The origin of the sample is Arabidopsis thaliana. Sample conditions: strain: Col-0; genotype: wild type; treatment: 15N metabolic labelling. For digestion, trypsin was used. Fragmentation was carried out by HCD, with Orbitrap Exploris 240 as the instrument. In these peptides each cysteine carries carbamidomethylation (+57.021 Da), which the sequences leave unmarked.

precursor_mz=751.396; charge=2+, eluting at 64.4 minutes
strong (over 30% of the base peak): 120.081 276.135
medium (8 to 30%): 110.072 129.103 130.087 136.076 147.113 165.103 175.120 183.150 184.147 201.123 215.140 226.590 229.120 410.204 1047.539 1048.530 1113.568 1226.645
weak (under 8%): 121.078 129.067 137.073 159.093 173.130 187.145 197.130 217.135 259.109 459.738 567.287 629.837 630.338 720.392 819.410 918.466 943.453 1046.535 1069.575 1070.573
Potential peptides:
1. FQIGINVYAFSDK (probable, 90%)
Theoretical neutral mass: 1500.7613 Da
Matched intensity: 49%
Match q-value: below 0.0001
Precursor neutral mass: 1500.777 Da
Order not fixed by the main ion series: F1-Q2, G4-I5, N6-Y8, A9-D12
Assignments: 147.113 is y1; 567.287 is y5; 943.453 is y8; 1113.568 is y10; 1226.645 is y11; 276.135 is b2; 129.103 is y1-H2O; 130.087 is y1-NH3; 259.109 is b2-NH3; 918.466 is b8-NH3; 120.081 is imm F; 136.076 is imm Y